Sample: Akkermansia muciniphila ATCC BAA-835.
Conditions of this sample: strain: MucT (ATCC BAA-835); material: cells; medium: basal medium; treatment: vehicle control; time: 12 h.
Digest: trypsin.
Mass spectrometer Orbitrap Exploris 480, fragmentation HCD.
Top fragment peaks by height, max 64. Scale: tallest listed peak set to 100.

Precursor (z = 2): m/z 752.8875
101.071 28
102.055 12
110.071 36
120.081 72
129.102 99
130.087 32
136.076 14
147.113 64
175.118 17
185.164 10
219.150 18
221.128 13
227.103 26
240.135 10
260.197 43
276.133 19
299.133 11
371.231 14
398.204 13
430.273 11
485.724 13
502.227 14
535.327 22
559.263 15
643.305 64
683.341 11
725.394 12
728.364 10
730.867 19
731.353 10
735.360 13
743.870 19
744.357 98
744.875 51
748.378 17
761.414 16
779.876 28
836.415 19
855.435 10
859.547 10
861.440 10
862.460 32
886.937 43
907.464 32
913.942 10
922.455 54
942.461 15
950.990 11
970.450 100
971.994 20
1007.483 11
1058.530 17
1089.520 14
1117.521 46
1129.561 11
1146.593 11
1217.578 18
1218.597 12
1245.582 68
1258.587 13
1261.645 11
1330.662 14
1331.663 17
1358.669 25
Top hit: RELEDTPEFQIK 0.99
Calculated mass: 1503.7569 Da
Precursor mass error: +2.3 ppm
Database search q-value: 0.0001
Organism: Akkermansia muciniphila
Stretches of unproven order: R1-D5, P7-E8
Ions assigned: b8 970.450 | y1-H2O 129.102 | b6 744.357 | imm. F 120.081 | b10 1245.582 | b5 643.305 | y1 147.113 | b9 1117.521 | y2 260.197 | y7 862.460 | y1-NH3 130.087 | imm. Q 101.071 | internal PE 227.103 | b11 1358.669 | y4 535.327 | precursor-H2O++ 743.870 | internal FQ 276.133 | a10 1217.578 | y11-H2O isotope 1331.663 | y6 761.414 | a8 942.461 | b9++ 559.263 | y11-H2O 1330.662 | y9-NH3 1089.520 | internal PEFQ 502.227 | y3-NH3 371.231 | b8++ 485.724 | imm. E 102.055